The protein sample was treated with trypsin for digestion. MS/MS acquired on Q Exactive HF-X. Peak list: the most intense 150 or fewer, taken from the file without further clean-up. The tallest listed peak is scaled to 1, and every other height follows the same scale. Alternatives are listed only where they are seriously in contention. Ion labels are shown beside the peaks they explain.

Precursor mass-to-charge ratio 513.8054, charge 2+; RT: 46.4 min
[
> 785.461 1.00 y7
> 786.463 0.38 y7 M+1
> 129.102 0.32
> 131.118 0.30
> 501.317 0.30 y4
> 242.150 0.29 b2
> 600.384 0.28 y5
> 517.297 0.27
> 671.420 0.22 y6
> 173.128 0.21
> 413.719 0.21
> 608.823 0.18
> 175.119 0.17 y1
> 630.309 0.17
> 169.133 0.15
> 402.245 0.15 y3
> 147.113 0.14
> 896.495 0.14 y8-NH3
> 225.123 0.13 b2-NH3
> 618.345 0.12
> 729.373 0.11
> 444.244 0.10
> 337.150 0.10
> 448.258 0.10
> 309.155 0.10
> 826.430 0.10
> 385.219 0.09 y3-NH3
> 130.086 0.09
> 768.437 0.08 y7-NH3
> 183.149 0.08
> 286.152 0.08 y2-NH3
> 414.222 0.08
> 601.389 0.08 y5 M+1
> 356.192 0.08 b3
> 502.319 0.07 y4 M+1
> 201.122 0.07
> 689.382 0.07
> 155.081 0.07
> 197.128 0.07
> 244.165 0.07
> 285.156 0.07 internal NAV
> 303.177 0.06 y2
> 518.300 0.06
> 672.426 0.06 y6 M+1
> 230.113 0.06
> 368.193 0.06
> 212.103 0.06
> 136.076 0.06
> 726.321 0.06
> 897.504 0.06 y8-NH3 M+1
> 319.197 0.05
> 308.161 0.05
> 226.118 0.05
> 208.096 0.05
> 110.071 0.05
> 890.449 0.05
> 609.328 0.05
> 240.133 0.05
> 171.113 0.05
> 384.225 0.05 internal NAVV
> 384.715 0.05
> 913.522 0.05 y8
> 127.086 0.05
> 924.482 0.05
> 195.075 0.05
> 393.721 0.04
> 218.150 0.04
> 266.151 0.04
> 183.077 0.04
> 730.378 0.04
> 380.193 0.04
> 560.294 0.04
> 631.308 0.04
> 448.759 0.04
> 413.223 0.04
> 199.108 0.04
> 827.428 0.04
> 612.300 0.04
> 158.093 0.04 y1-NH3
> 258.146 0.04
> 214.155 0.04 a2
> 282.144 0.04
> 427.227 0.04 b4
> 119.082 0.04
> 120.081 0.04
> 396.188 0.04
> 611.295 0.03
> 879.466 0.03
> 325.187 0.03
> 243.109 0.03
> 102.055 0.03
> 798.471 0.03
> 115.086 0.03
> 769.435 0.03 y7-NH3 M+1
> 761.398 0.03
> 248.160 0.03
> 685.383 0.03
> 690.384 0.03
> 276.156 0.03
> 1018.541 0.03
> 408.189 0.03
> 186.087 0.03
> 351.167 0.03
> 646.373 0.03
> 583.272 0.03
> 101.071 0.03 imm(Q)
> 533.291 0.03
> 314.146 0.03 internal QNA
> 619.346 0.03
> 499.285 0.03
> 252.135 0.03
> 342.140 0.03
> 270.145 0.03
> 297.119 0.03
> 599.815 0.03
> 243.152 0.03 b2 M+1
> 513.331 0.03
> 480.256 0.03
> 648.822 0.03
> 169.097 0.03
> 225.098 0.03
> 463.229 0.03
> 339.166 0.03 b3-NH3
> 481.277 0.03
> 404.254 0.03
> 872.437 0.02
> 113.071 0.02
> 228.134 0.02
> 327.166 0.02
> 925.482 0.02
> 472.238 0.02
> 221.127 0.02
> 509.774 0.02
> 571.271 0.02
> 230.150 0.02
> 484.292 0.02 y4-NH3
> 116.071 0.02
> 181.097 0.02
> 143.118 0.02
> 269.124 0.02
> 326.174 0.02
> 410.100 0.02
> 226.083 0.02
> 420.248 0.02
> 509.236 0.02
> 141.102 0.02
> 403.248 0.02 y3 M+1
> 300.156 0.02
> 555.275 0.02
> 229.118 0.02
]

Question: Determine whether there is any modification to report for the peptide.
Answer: Modifications to report: none.

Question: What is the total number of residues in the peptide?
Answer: Length: 9 residues.

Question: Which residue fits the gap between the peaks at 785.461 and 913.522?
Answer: The gap equals 128.061 and corresponds to glutamine (Q), which has a residue mass of 128.059.

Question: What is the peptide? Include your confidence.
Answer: LQNAVVVQR [0.99]

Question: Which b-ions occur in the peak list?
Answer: b2, b3 and b4.